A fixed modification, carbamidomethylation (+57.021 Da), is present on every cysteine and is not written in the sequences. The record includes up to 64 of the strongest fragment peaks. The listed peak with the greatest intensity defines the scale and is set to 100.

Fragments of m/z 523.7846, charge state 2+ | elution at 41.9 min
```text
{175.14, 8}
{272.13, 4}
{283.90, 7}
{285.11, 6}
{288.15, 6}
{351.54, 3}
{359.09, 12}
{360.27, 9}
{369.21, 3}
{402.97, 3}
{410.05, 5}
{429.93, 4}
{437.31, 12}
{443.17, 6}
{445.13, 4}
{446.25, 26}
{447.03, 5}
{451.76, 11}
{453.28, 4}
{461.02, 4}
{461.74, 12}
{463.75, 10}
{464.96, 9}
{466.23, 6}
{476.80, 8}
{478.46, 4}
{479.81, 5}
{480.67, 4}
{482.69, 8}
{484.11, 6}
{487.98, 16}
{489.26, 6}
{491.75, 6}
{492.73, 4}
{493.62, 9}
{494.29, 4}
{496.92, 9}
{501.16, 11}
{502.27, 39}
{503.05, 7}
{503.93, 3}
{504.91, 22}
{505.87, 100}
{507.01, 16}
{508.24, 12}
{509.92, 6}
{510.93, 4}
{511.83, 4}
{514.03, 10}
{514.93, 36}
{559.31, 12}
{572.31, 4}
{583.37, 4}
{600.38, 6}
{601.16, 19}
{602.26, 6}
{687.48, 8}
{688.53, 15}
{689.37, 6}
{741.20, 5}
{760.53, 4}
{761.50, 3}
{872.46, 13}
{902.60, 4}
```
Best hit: [Carbamyl]-TSQQISALR
Est. probability: 90%
Other possibilities: nothing close
Modifications: carbamylation on the N-terminus
Chemical formula: C42H75N15O16
Intensity explained: 31%
Source protein: Kinesin-like protein KIF21B (Kif21b, Q9QXL1)
Residues: 382-390
Protein's organism: Mus musculus
Order not shown by the fragments: S2-Q3
Fragment matches: 175.14 y1, 288.15 y2, 359.09 y3, 446.25 y4, 451.76 y8²⁺, 487.98 b4, 514.93 precursor-H2O²⁺, 559.31 y5, 583.37 b5-H2O, 601.16 b5, 602.26 b5 M+1, 687.48 y6, 688.53 b6, 689.37 b6 M+1, 872.46 b8, 902.60 y8

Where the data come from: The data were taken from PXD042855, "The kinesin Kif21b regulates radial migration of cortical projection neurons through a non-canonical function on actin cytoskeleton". Source organism: Mus musculus. Experimental condition: material: brain cortex; time: embryonic day 18. Proteolysis was carried out with trypsin. Instrument: Orbitrap Exploris 480 (fragmentation by CID). Fragment masses are of low resolution, good to about 0.5 m/z.